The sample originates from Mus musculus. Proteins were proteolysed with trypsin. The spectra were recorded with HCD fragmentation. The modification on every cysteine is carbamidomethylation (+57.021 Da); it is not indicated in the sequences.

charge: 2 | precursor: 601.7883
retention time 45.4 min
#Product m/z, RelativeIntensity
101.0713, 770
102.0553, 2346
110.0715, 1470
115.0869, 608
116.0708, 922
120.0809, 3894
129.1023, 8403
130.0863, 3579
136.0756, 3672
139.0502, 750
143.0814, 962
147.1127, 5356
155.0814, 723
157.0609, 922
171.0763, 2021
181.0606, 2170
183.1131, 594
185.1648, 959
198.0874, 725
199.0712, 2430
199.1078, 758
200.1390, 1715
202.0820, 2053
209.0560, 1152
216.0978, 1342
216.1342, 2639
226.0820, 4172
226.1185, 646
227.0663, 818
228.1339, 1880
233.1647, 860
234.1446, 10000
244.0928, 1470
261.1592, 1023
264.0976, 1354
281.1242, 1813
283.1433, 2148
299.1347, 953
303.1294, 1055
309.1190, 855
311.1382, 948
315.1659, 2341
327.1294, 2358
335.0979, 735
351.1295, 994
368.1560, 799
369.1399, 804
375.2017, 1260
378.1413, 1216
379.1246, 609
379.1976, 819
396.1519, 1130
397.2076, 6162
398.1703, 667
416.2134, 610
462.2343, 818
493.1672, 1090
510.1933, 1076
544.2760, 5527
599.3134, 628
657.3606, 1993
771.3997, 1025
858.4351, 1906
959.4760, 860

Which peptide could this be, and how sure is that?
1. ENTSNIFYSK [0.99]

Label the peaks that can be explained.
102.0553 = a1, 120.0809 = imm. F, 129.1023 = y1-H2O, 130.0863 = y1-NH3, 136.0756 = imm. Y, 147.1127 = y1, 200.1390 = internal NI-CO, 202.0820 = internal SN, 216.0978 = a2, 216.1342 = y2-H2O, 226.0820 = b2-H2O, 227.0663 = b2-NH3, 228.1339 = internal NI, 233.1647 = internal IF-CO, 234.1446 = y2, 244.0928 = b2, 261.1592 = internal IF, 283.1433 = internal FY-CO, 303.1294 = internal NTS, 311.1382 = internal FY, 315.1659 = internal SNI, 327.1294 = b3-H2O, 375.2017 = internal NIF, 379.1976 = y3-H2O, 397.2076 = y3, 398.1703 = internal FYS, 416.2134 = internal TSNI, 462.2343 = internal SNIF, 544.2760 = y4, 657.3606 = y5, 771.3997 = y6, 858.4351 = y7, 959.4760 = y8

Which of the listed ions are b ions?
b2.

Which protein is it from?
Golgin subfamily A member 5 (Golga5, Q9QYE6), residues 29 to 38.

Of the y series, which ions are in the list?
y1, y2, y3, y4, y5, y6, y7 and y8.